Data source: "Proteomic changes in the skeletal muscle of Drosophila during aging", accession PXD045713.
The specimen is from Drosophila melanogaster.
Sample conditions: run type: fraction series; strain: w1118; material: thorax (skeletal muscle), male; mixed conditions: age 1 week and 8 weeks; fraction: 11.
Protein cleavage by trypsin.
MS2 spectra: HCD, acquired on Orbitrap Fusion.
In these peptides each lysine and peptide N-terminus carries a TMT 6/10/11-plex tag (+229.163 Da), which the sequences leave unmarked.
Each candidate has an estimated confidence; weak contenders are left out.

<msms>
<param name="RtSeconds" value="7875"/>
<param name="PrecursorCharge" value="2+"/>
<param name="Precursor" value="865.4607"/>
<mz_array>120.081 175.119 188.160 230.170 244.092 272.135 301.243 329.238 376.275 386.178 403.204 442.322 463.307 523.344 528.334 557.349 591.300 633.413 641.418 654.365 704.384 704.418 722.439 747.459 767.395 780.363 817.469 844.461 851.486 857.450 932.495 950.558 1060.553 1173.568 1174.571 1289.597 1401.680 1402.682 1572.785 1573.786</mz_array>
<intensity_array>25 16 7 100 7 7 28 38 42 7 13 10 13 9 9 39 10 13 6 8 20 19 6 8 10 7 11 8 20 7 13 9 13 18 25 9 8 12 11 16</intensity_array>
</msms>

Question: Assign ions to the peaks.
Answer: 175.119 (y1); 403.204 (y3); 780.363 (y6); 1173.568 (y9); 1401.680 (y11); 329.238 (b1); 442.322 (b2); 557.349 (b3); 704.418 (b4); 851.486 (b5); 950.558 (b6); 272.135 (y2-NH3); 386.178 (y3-NH3); 301.243 (a1); 244.092 (int EN); 120.081 (F immonium); 230.170 (cleaved tag); 1174.571 (y9+i); 1402.682 (y11+i)

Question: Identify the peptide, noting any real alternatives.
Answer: VIDFFVTFENNR
Posterior probability: 99%

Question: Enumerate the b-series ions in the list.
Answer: b1, b2, b3, b4, b5 and b6.

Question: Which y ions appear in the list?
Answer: y1, y3, y6, y9 and y11.

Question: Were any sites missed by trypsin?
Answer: No site was missed.